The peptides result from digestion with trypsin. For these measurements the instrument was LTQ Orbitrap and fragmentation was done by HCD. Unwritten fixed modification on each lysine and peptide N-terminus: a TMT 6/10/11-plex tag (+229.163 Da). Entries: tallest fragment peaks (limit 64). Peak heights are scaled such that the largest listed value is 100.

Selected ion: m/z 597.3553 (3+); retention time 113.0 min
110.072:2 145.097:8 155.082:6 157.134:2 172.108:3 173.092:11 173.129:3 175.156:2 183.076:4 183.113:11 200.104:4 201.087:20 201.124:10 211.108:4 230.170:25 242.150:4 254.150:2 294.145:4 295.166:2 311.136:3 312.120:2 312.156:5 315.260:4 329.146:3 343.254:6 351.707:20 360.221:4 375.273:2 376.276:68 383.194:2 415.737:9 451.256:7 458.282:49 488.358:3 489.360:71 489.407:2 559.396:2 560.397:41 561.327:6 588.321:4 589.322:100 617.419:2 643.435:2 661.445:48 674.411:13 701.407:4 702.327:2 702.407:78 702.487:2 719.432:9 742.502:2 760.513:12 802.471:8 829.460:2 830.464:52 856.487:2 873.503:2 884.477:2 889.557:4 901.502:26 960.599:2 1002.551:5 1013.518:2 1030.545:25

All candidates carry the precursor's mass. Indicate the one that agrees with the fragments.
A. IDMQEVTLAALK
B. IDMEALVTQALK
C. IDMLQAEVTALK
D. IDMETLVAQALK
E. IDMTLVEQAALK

Which one? C, IDMLQAEVTALK. Tally of matched b and y ions: 6 for A, 6 for B, 14 for C, 6 for D and 6 for E.

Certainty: 99%
Labelled peaks: internal-TA-CO = 145.097 | internal-TA-H2O = 155.082 | internal-QA-CO = 172.108 | internal-TA = 173.092 | internal-VT-CO = 173.129 | internal-AE-H2O = 183.076 | internal-VT-H2O = 183.113 | internal-QA = 200.104 | internal-AE = 201.087 | internal-VT = 201.124 | tag ion = 230.170 | internal-LQ = 242.150 | internal-QAE-H2O = 311.136 | a1 = 315.260 | internal-QAE = 329.146 | b1 = 343.254 | y1 = 376.276 | b2 = 458.282 | y2 = 489.360 | y3 = 560.397 | a3 = 561.327 | b3 = 589.322 | y4-H2O = 643.435 | y4 = 661.445 | a4 = 674.411 | b4 = 702.407 | y5-H2O = 742.502 | y5 = 760.513 | a5 = 802.471 | b5 = 830.464 | a6 = 873.503 | b6-NH3 = 884.477 | y6 = 889.557 | b6 = 901.502 | y7 = 960.599 | a7 = 1002.551 | b7-NH3 = 1013.518 | b7 = 1030.545